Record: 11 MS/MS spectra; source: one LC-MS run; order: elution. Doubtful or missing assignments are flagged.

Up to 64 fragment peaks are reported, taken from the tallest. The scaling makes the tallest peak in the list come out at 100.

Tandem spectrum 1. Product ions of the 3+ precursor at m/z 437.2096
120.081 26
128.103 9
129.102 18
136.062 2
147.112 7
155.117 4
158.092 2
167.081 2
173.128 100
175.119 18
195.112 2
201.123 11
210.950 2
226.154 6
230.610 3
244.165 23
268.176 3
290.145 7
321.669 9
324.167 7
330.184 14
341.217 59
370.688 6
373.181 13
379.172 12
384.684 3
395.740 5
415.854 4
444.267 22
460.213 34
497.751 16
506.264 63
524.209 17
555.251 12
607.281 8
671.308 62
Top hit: TVNSTRET[Phospho]PPK (75%); else TVNS[Phospho]TRETPPK (15%); else TVNST[Phospho]RETPPK (5%)
Marked peaks for the first candidate: 129.102 = y1-H2O, 147.112 = y1, 173.128 = a2, 195.112 = internal PP, 201.123 = b2, 226.154 = y2-H2O, 244.165 = y2, 341.217 = y3, 506.264 = y9-H3PO4++, 555.251 = y9++

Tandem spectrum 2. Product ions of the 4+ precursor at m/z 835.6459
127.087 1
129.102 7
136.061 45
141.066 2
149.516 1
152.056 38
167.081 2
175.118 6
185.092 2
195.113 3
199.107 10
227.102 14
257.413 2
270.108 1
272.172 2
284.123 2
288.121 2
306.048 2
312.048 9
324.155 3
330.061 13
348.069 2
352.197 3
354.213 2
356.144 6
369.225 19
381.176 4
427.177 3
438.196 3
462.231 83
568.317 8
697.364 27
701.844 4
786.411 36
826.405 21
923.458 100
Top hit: GTEPSPGGTPQPSRPVS[Phospho]PAGPPEGVPEEAQPPR (35%); else GTEPS[Phospho]PGGTPQPSRPVSPAGPPEGVPEEAQPPR (35%); else GTEPSPGGT[Phospho]PQPSRPVSPAGPPEGVPEEAQPPR (15%); else GTEPSPGGTPQPS[Phospho]RPVSPAGPPEGVPEEAQPPR (5%)
Marked peaks for the first candidate: 141.066 = b2-H2O, 167.081 = internal PS-H2O, 175.118 = y1, 185.092 = internal PS, 195.113 = internal PP, 199.107 = internal TP, 227.102 = internal EP, 270.108 = b3-H2O, 272.172 = y2, 284.123 = internal PEG, 288.121 = b3, 324.155 = internal PPE, 352.197 = y3-NH3, 356.144 = internal PEE, 369.225 = y3, 381.176 = internal GPPE, 462.231 = y8++, 568.317 = y5, 697.364 = y6, 701.844 = y13++, 826.405 = y7, 923.458 = y8

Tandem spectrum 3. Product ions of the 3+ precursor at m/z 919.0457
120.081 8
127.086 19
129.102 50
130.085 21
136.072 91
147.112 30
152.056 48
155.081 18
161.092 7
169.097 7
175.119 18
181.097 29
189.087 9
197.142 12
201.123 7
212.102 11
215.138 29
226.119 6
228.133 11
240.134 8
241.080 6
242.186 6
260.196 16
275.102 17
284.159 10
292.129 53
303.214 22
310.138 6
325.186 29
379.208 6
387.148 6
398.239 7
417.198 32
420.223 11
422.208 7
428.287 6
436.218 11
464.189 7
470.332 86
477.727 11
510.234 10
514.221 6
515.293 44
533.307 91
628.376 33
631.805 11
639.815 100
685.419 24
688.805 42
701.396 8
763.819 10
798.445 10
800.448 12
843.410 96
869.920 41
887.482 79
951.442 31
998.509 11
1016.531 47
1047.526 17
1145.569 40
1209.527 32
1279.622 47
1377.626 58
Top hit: YQKLPS[Phospho]DEDES[Phospho]GTEESDNTPLLK (90%)
PTMs: phosphorylation on S6 and phosphorylation on S11 | Calculated monoisotopic mass: 2754.1198 Da
Marked peaks: 129.102 = y1-H2O, 130.085 = y1-NH3, 147.112 = y1, 242.186 = y2-H2O, 260.196 = y2, 275.102 = b2-NH3, 292.129 = b2, 420.223 = b3, 470.332 = y4, 515.293 = b4-H2O, 533.307 = b4, 685.419 = y6, 800.448 = y7, 887.482 = y8, 998.509 = y9-H2O, 1016.531 = y9, 1145.569 = y10

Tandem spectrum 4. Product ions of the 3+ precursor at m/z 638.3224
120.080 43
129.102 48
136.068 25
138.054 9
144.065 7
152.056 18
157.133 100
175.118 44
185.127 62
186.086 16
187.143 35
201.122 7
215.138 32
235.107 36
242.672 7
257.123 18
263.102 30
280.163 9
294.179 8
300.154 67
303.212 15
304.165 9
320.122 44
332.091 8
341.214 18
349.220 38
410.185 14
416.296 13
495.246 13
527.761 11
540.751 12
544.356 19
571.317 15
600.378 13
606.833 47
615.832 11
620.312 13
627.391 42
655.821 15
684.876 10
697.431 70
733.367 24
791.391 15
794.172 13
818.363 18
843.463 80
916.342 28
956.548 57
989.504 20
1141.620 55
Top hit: LADFGVAGQLTDT[Phospho]QIKR (95%)
PTMs: phosphorylation on T13 | Calculated monoisotopic mass: 1911.9455 Da
Marked peaks: 120.080 = immonium F, 157.133 = a2, 175.118 = y1, 185.127 = b2, 186.086 = internal GQ, 187.143 = internal LT-CO, 215.138 = internal LT, 235.107 = internal DF-CO, 257.123 = internal AGQ, 263.102 = internal DF, 300.154 = b3, 303.212 = y2, 304.165 = internal FGV, 320.122 = internal DFG, 416.296 = y3, 527.761 = y8++, 544.356 = y4, 571.317 = y10-H3PO4++, 606.833 = y11-H3PO4++, 627.391 = y5-H3PO4, 655.821 = y11++, 684.876 = y13-H3PO4++, 843.463 = y7-H3PO4, 956.548 = y8-H3PO4, 1141.620 = y10-H3PO4

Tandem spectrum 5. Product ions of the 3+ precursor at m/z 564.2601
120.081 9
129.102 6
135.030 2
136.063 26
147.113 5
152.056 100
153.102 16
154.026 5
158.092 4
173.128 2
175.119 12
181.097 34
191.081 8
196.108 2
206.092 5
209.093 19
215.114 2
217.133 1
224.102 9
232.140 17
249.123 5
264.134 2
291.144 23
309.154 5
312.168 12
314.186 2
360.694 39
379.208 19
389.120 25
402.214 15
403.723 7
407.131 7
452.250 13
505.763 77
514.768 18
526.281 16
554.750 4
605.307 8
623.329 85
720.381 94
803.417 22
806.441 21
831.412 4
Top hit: S[Phospho]RMRTC[Carbamidomethyl]VPPQHGGK (75%); else SRMRT[Phospho]C[Carbamidomethyl]VPPQHGGK (15%)
Marked peaks for the first candidate: 129.102 = y1-H2O, 147.113 = y1, 312.168 = y6++, 360.694 = y7++, 526.281 = y5, 623.329 = y6, 720.381 = y7

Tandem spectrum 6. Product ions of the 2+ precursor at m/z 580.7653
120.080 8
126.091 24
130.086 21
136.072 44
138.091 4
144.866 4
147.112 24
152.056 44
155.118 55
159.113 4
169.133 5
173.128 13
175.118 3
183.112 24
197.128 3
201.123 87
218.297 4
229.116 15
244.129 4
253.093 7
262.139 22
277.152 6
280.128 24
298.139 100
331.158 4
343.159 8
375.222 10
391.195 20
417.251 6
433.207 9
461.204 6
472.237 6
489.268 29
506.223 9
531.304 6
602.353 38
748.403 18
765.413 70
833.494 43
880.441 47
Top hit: S[Phospho]LDYLNLDK (99%)
PTMs: phosphorylation on S1 | Calculated monoisotopic mass: 1159.5162 Da
Marked peaks: 130.086 = y1-NH3, 147.112 = y1, 183.112 = b2-H3PO4, 201.123 = internal LD-CO, 229.116 = internal LD, 244.129 = y2-H2O, 253.093 = a2, 262.139 = y2, 277.152 = internal YL, 298.139 = b3-H3PO4, 343.159 = internal NLD, 375.222 = y3, 391.195 = internal YLN, 461.204 = b4-H3PO4, 472.237 = y4-NH3, 489.268 = y4, 506.223 = internal DYLN, 602.353 = y5, 765.413 = y6, 880.441 = y7

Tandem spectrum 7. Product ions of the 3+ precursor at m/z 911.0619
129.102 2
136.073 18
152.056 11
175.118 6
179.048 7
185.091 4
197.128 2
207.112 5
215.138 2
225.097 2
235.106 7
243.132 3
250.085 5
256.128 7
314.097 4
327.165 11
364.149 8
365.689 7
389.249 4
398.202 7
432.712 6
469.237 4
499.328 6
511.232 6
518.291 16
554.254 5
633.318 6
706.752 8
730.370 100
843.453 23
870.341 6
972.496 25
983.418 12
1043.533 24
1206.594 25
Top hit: SHLSES[Phospho]C[Carbamidomethyl]SIESDIYAEIPDETLR (45%); else SHLSESC[Carbamidomethyl]S[Phospho]IESDIYAEIPDETLR (40%); else SHLSESC[Carbamidomethyl]SIES[Phospho]DIYAEIPDETLR (10%)
Marked peaks for the first candidate: 175.118 = y1, 197.128 = internal TL-H2O, 207.112 = internal YA-CO, 215.138 = internal TL, 225.097 = b2, 235.106 = internal YA, 243.132 = internal IE, 364.149 = internal YAE, 365.689 = y6++, 389.249 = y3, 518.291 = y4, 554.254 = b5, 633.318 = y5, 706.752 = b12++, 730.370 = y6, 843.453 = y7, 870.341 = b8-H3PO4, 972.496 = y8, 983.418 = b9-H3PO4, 1043.533 = y9, 1206.594 = y10

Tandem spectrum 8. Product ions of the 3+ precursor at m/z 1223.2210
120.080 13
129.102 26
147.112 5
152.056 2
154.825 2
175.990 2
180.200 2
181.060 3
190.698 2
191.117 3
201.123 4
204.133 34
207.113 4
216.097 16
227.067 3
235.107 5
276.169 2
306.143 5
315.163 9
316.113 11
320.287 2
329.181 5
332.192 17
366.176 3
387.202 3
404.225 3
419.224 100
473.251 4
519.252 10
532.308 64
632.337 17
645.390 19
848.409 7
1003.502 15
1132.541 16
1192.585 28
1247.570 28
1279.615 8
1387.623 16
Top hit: KFQDLSEGSSISQLSFAEDIS[Phospho]ADEDDQILSQGK (80%); else KFQDLSEGSSISQLS[Phospho]FAEDISADEDDQILSQGK (20%)
Marked peaks for the first candidate: 120.080 = immonium F, 129.102 = y1-H2O, 147.112 = y1, 201.123 = internal LS, 204.133 = y2, 207.113 = internal SF-CO, 216.097 = internal SQ, 235.107 = internal SF, 276.169 = b2, 306.143 = internal SFA, 315.163 = y3-NH3, 316.113 = internal AED, 329.181 = internal ISQ, 332.192 = y3, 387.202 = b3-NH3, 404.225 = b3, 419.224 = y4, 519.252 = b4, 532.308 = y5, 632.337 = b5, 645.390 = y6, 848.409 = b7, 1003.502 = y9, 1132.541 = y10, 1192.585 = b11, 1247.570 = y11, 1279.615 = b12, 1387.623 = y13-H3PO4

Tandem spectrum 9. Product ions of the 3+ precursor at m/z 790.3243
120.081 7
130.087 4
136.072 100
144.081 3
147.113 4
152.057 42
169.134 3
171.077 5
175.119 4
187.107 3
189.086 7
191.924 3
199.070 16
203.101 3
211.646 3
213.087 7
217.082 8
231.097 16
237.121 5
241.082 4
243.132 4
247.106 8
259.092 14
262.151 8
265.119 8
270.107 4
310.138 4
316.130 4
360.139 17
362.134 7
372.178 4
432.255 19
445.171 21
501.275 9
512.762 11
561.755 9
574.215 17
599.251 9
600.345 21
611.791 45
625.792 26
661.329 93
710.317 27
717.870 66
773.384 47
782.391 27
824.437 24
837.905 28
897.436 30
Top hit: ESYTEEIVS[Phospho]EAESHVS[Phospho]GISR (85%); else ESYT[Phospho]EEIVSEAESHVS[Phospho]GISR (5%)
PTMs: phosphorylation on S9 and phosphorylation on S16 | Calculated monoisotopic mass: 2367.9509 Da
Marked peaks for the first candidate: 175.119 = y1, 189.086 = a2, 199.070 = b2-H2O, 217.082 = b2, 262.151 = y2, 360.139 = internal TEE, 362.134 = b3-H2O, 372.178 = internal EEI, 432.255 = y4, 501.275 = y5-H3PO4, 512.762 = y10-H3PO4++, 561.755 = y10++, 599.251 = y5, 600.345 = y6-H3PO4, 710.317 = y13-H3PO4++, 824.437 = y8-H3PO4

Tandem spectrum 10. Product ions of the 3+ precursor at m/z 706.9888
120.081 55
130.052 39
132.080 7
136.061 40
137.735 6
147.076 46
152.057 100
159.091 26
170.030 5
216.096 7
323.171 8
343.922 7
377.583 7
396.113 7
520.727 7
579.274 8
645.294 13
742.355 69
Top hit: GSAMQDLAEVNNFPPQSWQ (60%)
Marked peaks: 120.081 = immonium F, 130.052 = y1-NH3, 147.076 = y1, 159.091 = immonium W, 216.096 = b3, 323.171 = internal PPQ, 645.294 = y5, 742.355 = y6

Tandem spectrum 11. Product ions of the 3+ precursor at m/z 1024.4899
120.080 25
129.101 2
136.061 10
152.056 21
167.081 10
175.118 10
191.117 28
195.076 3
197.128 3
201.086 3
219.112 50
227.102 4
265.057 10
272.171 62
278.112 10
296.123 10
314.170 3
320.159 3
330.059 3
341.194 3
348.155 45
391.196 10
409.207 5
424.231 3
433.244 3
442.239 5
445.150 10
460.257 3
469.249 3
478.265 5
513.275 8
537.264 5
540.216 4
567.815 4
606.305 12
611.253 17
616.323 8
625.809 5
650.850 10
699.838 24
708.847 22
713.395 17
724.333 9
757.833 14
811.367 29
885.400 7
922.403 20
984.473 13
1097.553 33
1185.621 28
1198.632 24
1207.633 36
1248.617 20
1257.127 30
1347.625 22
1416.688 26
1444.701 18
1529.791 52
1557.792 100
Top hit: FAELPEFRPEEVLPS[Phospho]PTLQSLATS[Phospho]PR (95%)
PTMs: phosphorylation on S15 and phosphorylation on S24 | Calculated monoisotopic mass: 3070.4454 Da
Marked peaks: 120.080 = immonium F, 175.118 = y1, 191.117 = a2, 201.086 = internal AE, 219.112 = b2, 227.102 = internal PE, 265.057 = internal PS[Phospho], 272.171 = y2, 314.170 = internal AEL, 320.159 = a3, 341.194 = y3-H3PO4, 348.155 = b3, 442.239 = y4-H3PO4, 513.275 = y5-H3PO4, 540.216 = y4, 611.253 = y5, 625.809 = y11++, 708.847 = y13-H3PO4++, 713.395 = y7-H3PO4, 724.333 = y6, 757.833 = y13++, 811.367 = y7, 922.403 = y8-NH3, 1257.127 = y22-H3PO4++, 1416.688 = y13-H3PO4, 1444.701 = b12, 1529.791 = a13, 1557.792 = b13

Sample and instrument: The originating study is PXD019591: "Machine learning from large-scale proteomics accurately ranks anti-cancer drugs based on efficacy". Sample species: Homo sapiens. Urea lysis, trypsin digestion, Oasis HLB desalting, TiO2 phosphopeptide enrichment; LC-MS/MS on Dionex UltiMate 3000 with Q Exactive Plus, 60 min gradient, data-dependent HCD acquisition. Sample conditions: material: cancer cell line. Proteins were subjected to digestion with trypsin. Mass spectrometer: Q Exactive Plus.